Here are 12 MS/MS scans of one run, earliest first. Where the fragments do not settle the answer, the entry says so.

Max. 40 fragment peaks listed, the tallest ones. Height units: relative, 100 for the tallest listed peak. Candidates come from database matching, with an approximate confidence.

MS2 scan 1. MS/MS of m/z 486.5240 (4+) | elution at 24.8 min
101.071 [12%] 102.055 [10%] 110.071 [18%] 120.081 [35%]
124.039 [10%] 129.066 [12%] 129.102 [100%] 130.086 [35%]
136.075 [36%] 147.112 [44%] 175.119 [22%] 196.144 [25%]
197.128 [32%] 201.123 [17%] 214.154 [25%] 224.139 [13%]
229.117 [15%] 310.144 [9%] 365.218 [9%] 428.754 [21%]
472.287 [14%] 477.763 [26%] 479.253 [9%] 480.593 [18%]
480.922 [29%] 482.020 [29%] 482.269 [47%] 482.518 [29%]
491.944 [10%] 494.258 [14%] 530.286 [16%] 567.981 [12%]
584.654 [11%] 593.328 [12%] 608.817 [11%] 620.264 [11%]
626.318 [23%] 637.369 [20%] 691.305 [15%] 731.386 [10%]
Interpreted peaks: {"147.112": "y1 +K", "365.218": "y3 +AF", "494.258": "y4 +E", "593.328": "y5 +V", "491.944": "y12³⁺", "530.286": "y13³⁺ +D", "567.981": "y14³⁺ +I", "129.102": "y1-H2O", "130.086": "y1-NH3", "224.139": "b2-H2O", "101.071": "a1", "214.154": "a2", "482.020": "precursor-H2O⁴⁺", "482.269": "precursor-NH3⁴⁺", "102.055": "imm. E", "120.081": "imm. F", "482.518": "precursor-NH3⁴⁺ M+1"}
Rank 1: QIIDKDRQPQKVEAFK, 90%
Precursor mass error: +1.7 ppm
Share of listed intensity explained: 52%
Source protein: Spermatogenesis-associated protein 31D1 (SPATA31D1, Q6ZQQ2)
Measured neutral mass: 1942.067 Da

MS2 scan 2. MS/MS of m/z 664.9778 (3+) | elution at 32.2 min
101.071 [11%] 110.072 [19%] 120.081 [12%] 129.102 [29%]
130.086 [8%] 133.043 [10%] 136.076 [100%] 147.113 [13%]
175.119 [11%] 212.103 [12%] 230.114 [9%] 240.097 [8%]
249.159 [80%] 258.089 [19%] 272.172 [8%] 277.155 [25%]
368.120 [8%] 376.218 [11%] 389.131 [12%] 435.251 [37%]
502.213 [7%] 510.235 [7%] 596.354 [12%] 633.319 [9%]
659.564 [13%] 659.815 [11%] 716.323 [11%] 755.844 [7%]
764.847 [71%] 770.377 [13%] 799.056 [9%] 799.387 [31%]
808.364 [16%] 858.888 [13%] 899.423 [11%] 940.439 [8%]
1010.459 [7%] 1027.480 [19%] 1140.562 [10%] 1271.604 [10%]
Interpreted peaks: {"147.113": "y1 +K", "376.218": "y3 +TQ", "633.319": "y5 +QE", "770.377": "y6 +H", "899.423": "y7 +E", "1027.480": "y8 +Q", "1140.562": "y9 +I", "1271.604": "y10 +M", "716.323": "y11²⁺ +C[Carbamidomethyl]", "764.847": "y12²⁺ +P", "808.364": "y13²⁺ +S", "858.888": "y14²⁺ +T", "277.155": "b2 +IY", "129.102": "y1-H2O", "130.086": "y1-NH3", "1010.459": "y8-NH3", "755.844": "y12-H2O²⁺", "249.159": "a2", "212.103": "internal TQ-H2O", "230.114": "internal TQ", "258.089": "internal PC[Carbamidomethyl]", "389.131": "internal PC[Carbamidomethyl]M", "502.213": "internal PC[Carbamidomethyl]MI", "101.071": "imm. Q", "110.072": "imm. H", "133.043": "imm. C(cam)", "136.076": "imm. Y"}
Rank 1: IYTSPC[Carbamidomethyl]MIQEHQETQK, 99%
Precursor mass error: +1.7 ppm
Share of listed intensity explained: 76%
Source protein: Polyamine-modulated factor 1-binding protein 1 (PMFBP1, Q8TBY8)
Measured neutral mass: 1991.912 Da

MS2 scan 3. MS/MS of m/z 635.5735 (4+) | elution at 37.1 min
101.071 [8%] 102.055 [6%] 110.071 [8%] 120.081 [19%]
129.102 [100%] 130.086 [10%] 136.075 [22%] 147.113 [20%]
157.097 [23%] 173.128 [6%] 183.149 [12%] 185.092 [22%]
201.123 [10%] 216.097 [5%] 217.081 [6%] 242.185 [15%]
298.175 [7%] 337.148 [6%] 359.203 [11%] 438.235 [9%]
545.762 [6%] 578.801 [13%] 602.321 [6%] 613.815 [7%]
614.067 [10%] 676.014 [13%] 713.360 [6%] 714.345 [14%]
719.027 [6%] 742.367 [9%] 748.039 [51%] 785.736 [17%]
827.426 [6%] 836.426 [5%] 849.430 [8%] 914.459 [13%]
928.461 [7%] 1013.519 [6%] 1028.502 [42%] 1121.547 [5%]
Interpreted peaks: {"147.113": "y1 +K", "849.430": "y15²⁺", "1013.519": "y18²⁺ +TQV", "676.014": "y18³⁺", "719.027": "y19³⁺ +E", "1121.547": "y20²⁺ +S", "748.039": "y20³⁺", "785.736": "y21³⁺ +I", "613.815": "y22⁴⁺ +P", "185.092": "b2 +SP", "298.175": "b3 +I", "129.102": "y1-H2O", "130.086": "y1-NH3", "714.345": "y13-NH3²⁺", "157.097": "a2", "101.071": "imm. Q", "102.055": "imm. E", "614.067": "y22⁴⁺ M+1"}
Rank 1: SPISETQVPRPENEALRESGSQK, 90%
Precursor mass error: -1.0 ppm
Share of listed intensity explained: 58%
Source protein: MYCBP-associated protein (MYCBPAP, Q8TBZ2)
Measured neutral mass: 2538.265 Da

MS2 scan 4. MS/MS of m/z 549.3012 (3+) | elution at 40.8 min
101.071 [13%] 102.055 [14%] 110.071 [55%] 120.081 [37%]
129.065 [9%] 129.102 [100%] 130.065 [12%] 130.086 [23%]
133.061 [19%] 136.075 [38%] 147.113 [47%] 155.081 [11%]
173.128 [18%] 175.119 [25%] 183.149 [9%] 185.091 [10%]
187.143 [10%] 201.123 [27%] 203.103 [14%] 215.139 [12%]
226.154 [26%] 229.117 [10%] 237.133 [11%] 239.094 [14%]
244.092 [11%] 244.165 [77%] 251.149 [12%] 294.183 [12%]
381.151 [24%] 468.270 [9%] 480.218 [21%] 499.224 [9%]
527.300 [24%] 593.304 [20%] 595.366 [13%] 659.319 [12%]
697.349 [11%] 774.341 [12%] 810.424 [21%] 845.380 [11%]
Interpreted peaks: {"147.113": "y1 +K", "244.165": "y2 +P", "527.300": "y9²⁺", "468.270": "y12³⁺ +HVL", "244.092": "b2 +DQ", "381.151": "b3 +H", "480.218": "b4 +V", "593.304": "b5 +L", "129.102": "y1-H2O", "130.086": "y1-NH3", "226.154": "y2-H2O", "697.349": "internal PKDQDI", "101.071": "imm. Q", "110.071": "imm. H"}
Rank 1: DQHVLPKDQDILPK, 90%
Precursor mass error: -1.1 ppm
Share of listed intensity explained: 53%
Source protein: Coiled-coil domain-containing protein 15 (CCDC15, Q0P6D6)
Measured neutral mass: 1644.882 Da

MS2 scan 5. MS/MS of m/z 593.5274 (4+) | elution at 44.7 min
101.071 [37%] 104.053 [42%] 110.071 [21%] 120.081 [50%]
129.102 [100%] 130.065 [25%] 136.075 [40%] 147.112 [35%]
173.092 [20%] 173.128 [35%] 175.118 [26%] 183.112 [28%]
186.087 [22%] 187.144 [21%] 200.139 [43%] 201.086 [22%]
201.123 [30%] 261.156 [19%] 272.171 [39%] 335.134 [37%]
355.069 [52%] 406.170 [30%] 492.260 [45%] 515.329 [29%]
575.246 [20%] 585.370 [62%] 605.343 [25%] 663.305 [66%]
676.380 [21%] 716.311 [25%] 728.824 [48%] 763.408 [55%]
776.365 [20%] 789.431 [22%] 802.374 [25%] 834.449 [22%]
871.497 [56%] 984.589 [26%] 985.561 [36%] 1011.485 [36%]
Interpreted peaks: {"147.112": "y1 +K", "1011.485": "y9", "663.305": "y12²⁺ +GQE", "728.824": "y13²⁺ +M", "575.246": "b5", "802.374": "b8 +LGG", "129.102": "y1-H2O", "776.365": "y14-H2O²⁺", "101.071": "imm. Q", "104.053": "imm. M", "110.071": "imm. H"}
Rank 1: M[Oxidation]LQGELGGIMGQEPENKGDHSK, 90%
Precursor mass error: -5.9 ppm
Share of listed intensity explained: 32%
Source protein: Polyamine-modulated factor 1-binding protein 1 (PMFBP1, Q8TBY8)
Measured neutral mass: 2370.080 Da

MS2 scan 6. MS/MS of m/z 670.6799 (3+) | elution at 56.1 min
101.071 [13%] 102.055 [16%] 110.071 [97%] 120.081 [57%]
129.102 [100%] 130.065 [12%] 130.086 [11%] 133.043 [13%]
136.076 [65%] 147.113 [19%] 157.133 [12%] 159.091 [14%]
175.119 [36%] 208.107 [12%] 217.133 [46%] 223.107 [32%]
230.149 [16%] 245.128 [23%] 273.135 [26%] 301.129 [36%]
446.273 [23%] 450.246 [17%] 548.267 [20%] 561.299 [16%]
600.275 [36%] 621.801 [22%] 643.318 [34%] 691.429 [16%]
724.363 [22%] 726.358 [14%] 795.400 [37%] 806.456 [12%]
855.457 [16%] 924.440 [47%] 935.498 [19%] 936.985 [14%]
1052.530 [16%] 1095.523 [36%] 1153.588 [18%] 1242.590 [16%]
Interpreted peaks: {"175.119": "y1 +R", "446.273": "y4 +ALS", "561.299": "y5 +D", "724.363": "y6 +Y", "795.400": "y7 +A", "924.440": "y8 +E", "1052.530": "y9 +K", "1153.588": "y10 +T", "855.457": "y15²⁺", "936.985": "y16²⁺ +Y", "301.129": "b2 +HY", "643.318": "b5 +LQT", "245.128": "y2-NH3", "726.358": "b6-H2O", "273.135": "a2", "230.149": "internal TK", "101.071": "imm. Q", "102.055": "imm. E", "110.071": "imm. H", "136.076": "imm. Y"}
Rank 1: HYLQTTITKEAYDALSR, 99%
Precursor mass error: -2.0 ppm
Share of listed intensity explained: 53%
Source protein: Polyamine-modulated factor 1-binding protein 1 (PMFBP1, Q8TBY8)
Measured neutral mass: 2009.018 Da

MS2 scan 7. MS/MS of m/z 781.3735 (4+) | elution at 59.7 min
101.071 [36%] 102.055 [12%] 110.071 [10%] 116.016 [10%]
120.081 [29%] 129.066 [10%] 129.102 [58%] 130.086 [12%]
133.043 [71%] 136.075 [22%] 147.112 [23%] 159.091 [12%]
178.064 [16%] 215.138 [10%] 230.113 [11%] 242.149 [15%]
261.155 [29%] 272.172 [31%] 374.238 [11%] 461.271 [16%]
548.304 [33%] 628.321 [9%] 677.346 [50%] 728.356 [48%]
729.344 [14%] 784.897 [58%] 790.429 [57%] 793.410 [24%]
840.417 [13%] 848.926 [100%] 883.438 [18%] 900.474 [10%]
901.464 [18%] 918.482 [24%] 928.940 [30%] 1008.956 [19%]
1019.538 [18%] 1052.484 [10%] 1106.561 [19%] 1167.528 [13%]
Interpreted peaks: {"147.112": "y1 +K", "261.155": "y2 +N", "374.238": "y3 +L", "461.271": "y4 +S", "548.304": "y5 +S", "677.346": "y6 +E", "790.429": "y7 +L", "918.482": "y8 +Q", "1019.538": "y9 +T", "1106.561": "y10 +S", "628.321": "b10²⁺", "728.356": "b12²⁺ +AE", "784.897": "b13²⁺ +L", "848.926": "b14²⁺ +Q", "928.940": "b15²⁺ +C[Carbamidomethyl]", "1008.956": "b16²⁺ +C[Carbamidomethyl]", "129.102": "y1-H2O", "130.086": "y1-NH3", "900.474": "y8-H2O", "901.464": "y8-NH3", "840.417": "b14-NH3²⁺", "230.113": "internal TQ", "242.149": "internal LQ", "101.071": "imm. Q", "102.055": "imm. E", "133.043": "imm. C(cam)"}
Rank 1: KLEEENENLRAELQC[Carbamidomethyl]C[Carbamidomethyl]STQLESSLNK, 99%
Precursor mass error: -0.2 ppm
Share of listed intensity explained: 78%
Source protein: Polyamine-modulated factor 1-binding protein 1 (PMFBP1, Q8TBY8)
Measured neutral mass: 3121.465 Da

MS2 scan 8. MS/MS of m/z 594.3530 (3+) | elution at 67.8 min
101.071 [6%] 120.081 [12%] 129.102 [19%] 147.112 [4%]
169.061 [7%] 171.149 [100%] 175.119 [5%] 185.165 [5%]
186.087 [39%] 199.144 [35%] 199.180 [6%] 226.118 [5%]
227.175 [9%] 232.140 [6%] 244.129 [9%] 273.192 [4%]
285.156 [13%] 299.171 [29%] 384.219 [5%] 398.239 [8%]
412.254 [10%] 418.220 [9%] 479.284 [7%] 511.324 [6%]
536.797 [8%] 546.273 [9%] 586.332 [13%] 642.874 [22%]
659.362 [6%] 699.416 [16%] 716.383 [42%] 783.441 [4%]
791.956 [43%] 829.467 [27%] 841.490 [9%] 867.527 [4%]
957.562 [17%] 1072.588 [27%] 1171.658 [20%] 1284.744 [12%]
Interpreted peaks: {"175.119": "y1 +R", "232.140": "y2 +G", "418.220": "y3 +W", "546.273": "y4 +Q", "659.362": "y5 +L", "716.383": "y6 +G", "829.467": "y7 +L", "957.562": "y8 +K", "479.284": "y8²⁺", "1072.588": "y9 +D", "536.797": "y9²⁺", "1171.658": "y10 +V", "586.332": "y10²⁺", "1284.744": "y11 +L", "642.874": "y11²⁺", "699.416": "y12²⁺ +I", "791.956": "y14²⁺ +GQ", "841.490": "y15²⁺ +V", "199.144": "b2 +VV", "783.441": "y14-NH3²⁺", "171.149": "a2", "186.087": "internal GQ", "199.180": "internal IL-CO", "227.175": "internal IL", "244.129": "internal DK", "285.156": "internal VGQ", "299.171": "internal GQI", "398.239": "internal VGQI", "412.254": "internal GQIL", "101.071": "imm. Q"}
Rank 1: VVGQILVDKLGLQWGR, 99%
Precursor mass error: +0.7 ppm
Share of listed intensity explained: 89%
Source protein: Spermatogenesis-associated protein 31E1 (SPATA31E1, Q6ZUB1)
Measured neutral mass: 1780.037 Da

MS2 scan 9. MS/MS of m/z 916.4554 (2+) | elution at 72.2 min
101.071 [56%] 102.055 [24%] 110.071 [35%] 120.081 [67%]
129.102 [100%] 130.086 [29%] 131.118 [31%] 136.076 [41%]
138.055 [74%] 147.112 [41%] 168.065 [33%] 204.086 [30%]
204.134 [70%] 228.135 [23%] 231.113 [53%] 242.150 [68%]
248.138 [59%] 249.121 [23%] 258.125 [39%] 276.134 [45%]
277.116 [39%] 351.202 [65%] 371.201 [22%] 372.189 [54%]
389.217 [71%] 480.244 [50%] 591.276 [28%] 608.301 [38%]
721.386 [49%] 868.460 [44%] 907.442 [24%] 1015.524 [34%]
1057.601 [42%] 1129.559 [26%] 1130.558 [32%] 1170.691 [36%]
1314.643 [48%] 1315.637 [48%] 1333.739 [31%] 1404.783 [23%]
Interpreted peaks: {"147.112": "y1 +K", "204.134": "y2 +G", "351.202": "y3 +F", "480.244": "y4 +E", "608.301": "y5 +Q", "721.386": "y6 +L", "868.460": "y7 +F", "1015.524": "y8 +F", "1129.559": "y9 +N", "1314.643": "y11 +GQ", "276.134": "b2 +QF", "389.217": "b3 +L", "129.102": "y1-H2O", "130.086": "y1-NH3", "591.276": "y5-NH3", "258.125": "b2-H2O", "372.189": "b3-NH3", "101.071": "a1", "248.138": "a2", "907.442": "precursor-H2O²⁺", "242.150": "internal LQ", "249.121": "internal EF-CO", "277.116": "internal EF", "102.055": "imm. E", "120.081": "imm. F", "1130.558": "y9 M+1", "1315.637": "y11 M+1"}
Rank 1: QFLQ[Deamidated]GQNFFLQEFGK, 55%; alternatively QFLQGQ[Deamidated]NFFLQEFGK, 25%; alternatively QFLQGQN[Deamidated]FFLQEFGK, 15%
Source protein: Alpha-mannosidase 2C1 (MAN2C1, Q9NTJ4)
Measured neutral mass: 1830.896 Da

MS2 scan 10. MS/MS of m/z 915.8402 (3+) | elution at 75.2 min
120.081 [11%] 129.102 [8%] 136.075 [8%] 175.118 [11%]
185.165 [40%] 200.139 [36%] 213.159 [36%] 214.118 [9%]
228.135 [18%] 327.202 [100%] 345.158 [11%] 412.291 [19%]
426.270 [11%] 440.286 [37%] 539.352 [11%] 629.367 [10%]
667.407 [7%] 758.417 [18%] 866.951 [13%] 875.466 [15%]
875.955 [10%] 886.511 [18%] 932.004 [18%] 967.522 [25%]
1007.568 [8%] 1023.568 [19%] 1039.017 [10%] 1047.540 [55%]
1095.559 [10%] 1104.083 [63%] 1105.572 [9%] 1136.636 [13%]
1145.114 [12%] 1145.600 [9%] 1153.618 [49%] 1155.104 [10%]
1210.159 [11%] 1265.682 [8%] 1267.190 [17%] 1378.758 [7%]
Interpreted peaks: {"175.118": "y1 +R", "629.367": "y5", "758.417": "y6 +E", "886.511": "y7 +K", "1023.568": "y8 +H", "1136.636": "y9 +L", "1265.682": "y10 +E", "1378.758": "y11 +L", "875.466": "y14²⁺ +QNE", "932.004": "y15²⁺ +I", "967.522": "y16²⁺ +A", "1047.540": "y17²⁺ +C[Carbamidomethyl]", "1104.083": "y18²⁺ +L", "1153.618": "y19²⁺ +V", "1210.159": "y20²⁺ +I", "1267.190": "y21²⁺ +N", "213.159": "b2 +IV", "327.202": "b3 +N", "440.286": "b4 +I", "539.352": "b5 +V", "866.951": "y14-NH3²⁺", "1039.017": "y17-NH3²⁺", "1095.559": "y18-NH3²⁺", "1145.114": "y19-NH3²⁺", "185.165": "a2", "412.291": "a4", "200.139": "internal NI-CO", "214.118": "internal VN", "228.135": "internal NI", "345.158": "internal LC[Carbamidomethyl]A", "426.270": "internal VNIV"}
Rank 1: IVNIVLC[Carbamidomethyl]AIQNELELHKENLNLR, 99%
Precursor mass error: -0.7 ppm
Share of listed intensity explained: 90%
Source protein: Fibrous sheath-interacting protein 2 (FSIP2, Q5CZC0)
Measured neutral mass: 2744.499 Da

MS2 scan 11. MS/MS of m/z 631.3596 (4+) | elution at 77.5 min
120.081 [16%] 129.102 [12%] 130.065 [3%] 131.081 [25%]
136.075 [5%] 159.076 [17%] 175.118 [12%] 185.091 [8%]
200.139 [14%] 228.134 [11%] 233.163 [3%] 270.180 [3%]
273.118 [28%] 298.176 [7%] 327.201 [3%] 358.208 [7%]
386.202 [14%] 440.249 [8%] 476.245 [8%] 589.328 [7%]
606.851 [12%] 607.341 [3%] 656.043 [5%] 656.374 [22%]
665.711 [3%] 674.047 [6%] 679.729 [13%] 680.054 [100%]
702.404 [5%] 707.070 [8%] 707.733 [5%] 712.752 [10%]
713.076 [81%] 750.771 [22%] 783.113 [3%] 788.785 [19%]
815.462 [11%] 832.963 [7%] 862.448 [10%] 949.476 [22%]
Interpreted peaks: {"175.118": "y1 +R", "606.851": "y10²⁺", "656.374": "y18³⁺", "680.054": "y19³⁺ +A", "713.076": "y20³⁺ +V", "750.771": "y21³⁺ +L", "788.785": "y22³⁺ +N", "159.076": "b2 +SA", "273.118": "b3 +N", "386.202": "b4 +L", "832.963": "y15-NH3²⁺", "131.081": "a2", "358.208": "a4", "200.139": "internal NL-CO", "228.134": "internal NL", "327.201": "internal NLV"}
Rank 1: SANLVAATLGAILN[Deamidated]RLRDNKGTPR, 55%; alternatively SANLVAATLGAILNRLRDN[Deamidated]KGTPR, 35%
Source protein: Hexokinase-1 (HK1, P19367)
Measured neutral mass: 2521.409 Da

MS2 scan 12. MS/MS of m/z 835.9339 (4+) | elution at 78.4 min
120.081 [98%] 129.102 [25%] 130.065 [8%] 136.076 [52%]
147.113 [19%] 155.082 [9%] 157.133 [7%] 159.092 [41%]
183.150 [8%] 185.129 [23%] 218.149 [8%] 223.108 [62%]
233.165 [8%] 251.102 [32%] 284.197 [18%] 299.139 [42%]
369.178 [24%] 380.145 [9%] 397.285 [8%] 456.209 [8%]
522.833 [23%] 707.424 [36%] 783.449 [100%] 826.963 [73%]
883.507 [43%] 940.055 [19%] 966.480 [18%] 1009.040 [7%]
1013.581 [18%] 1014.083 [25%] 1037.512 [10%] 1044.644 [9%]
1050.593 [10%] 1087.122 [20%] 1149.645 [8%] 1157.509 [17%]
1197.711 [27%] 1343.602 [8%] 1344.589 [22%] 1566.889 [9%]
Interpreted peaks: {"147.113": "y1 +K", "1197.711": "y11", "783.449": "y15²⁺", "826.963": "y16²⁺ +S", "883.507": "y17²⁺ +L", "940.055": "y18²⁺ +I", "1013.581": "y19²⁺ +F", "1087.122": "y20²⁺ +F", "251.102": "b2 +SY", "380.145": "b3 +E", "129.102": "y1-H2O", "223.108": "a2", "155.082": "internal PG", "157.133": "internal AL-CO", "185.129": "internal AL", "369.178": "internal PGVD", "120.081": "imm. F", "136.076": "imm. Y", "1014.083": "y19²⁺ M+1"}
Rank 1: SYEESSPSTSIFFILSPGVDPLKDVEALGKK, 90%
Precursor mass error: -1.8 ppm
Share of listed intensity explained: 68%
Source protein: Dynein axonemal heavy chain 17 (DNAH17, Q9UFH2)
Measured neutral mass: 3339.706 Da

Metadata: Sample from Homo sapiens. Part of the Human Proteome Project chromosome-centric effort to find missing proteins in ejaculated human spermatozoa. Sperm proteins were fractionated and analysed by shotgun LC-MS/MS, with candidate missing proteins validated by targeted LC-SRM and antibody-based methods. Sample details: material: ejaculated spermatozoa. The digest was prepared with trypsin. MS2 fragmentation method: HCD.